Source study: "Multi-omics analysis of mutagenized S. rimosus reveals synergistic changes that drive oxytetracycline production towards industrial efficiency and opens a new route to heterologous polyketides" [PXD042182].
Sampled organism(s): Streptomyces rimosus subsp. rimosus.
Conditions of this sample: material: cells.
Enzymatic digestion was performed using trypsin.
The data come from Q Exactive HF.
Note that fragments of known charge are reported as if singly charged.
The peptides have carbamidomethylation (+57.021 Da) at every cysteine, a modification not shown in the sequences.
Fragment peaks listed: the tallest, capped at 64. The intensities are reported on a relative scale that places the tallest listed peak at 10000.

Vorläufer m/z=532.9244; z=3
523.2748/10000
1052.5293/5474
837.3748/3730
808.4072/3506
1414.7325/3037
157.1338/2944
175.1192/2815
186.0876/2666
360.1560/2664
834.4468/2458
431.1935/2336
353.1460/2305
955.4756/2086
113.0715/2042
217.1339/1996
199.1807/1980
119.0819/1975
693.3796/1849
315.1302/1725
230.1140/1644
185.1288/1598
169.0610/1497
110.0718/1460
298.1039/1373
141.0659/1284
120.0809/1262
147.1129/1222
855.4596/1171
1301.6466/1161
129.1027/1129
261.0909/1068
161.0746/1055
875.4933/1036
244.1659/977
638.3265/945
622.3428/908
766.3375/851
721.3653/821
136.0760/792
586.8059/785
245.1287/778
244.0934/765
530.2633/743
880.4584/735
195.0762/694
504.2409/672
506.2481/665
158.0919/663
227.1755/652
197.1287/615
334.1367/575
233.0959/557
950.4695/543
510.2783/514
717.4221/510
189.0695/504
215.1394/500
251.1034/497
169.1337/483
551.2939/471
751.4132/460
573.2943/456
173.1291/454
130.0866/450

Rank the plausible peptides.
#1 ANEMVPFDAVPNHR | very high, 99%

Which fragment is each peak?
523.2748: y4
1052.5293: y9
808.4072: y7
175.1192: y1
186.0876: b2
360.1560: int. PFD
431.1935: int. PFDA
955.4756: y8
693.3796: y6
315.1302: b3
169.0610: b2-NH3
110.0718: imm(H)
298.1039: b3-NH3
120.0809: imm(F)
622.3428: y5
530.2633: int. PFDAV
506.2481: y4-NH3
158.0919: a2

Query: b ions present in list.
b2 and b3.

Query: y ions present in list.
y1, y4, y5, y6, y7, y8 and y9.

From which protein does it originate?
Maleylpyruvate isomerase family mycothiol-dependent enzyme (SRIMR7_28750, A0ABY3Z8P5), residues 68 to 81.

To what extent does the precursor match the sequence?
Calc. m/z 532.9244, error -0.1 ppm.